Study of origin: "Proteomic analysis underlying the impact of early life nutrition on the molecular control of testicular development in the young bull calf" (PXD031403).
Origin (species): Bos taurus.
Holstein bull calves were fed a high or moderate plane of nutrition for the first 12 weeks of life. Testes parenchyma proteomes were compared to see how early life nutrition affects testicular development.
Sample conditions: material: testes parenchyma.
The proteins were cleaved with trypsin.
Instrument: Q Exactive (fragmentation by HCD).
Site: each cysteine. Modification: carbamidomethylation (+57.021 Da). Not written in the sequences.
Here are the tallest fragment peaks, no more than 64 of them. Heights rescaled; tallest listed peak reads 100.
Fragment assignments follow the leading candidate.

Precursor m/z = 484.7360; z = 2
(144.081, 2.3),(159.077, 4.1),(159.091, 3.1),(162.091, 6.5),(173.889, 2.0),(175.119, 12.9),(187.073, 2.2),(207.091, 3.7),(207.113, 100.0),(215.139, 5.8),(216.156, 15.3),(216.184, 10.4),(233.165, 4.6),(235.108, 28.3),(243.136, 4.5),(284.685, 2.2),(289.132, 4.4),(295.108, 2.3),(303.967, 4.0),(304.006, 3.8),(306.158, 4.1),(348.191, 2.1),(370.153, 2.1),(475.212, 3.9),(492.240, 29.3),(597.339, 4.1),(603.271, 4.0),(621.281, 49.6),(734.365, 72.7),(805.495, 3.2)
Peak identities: 175.119 = y1, 306.158 = y2, 492.240 = y3, 621.281 = y4, 734.365 = y5, 235.108 = b2, 348.191 = b3, 289.132 = y2-NH3, 475.212 = y3-NH3, 603.271 = y4-H2O, 207.113 = a2, 215.139 = internal IE-CO, 243.136 = internal IE, 159.091 = immonium W
Suggested sequence: SFIEWMR (0.99)
Elemental formula: C45H65N11O11S | Calculated mass: 967.4586 Da | Error: -1.2 ppm | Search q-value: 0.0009 | Protein match: Protein disulfide-isomerase A5 (PDIA5, Q2KIL5) | Neutral mass: 967.457 Da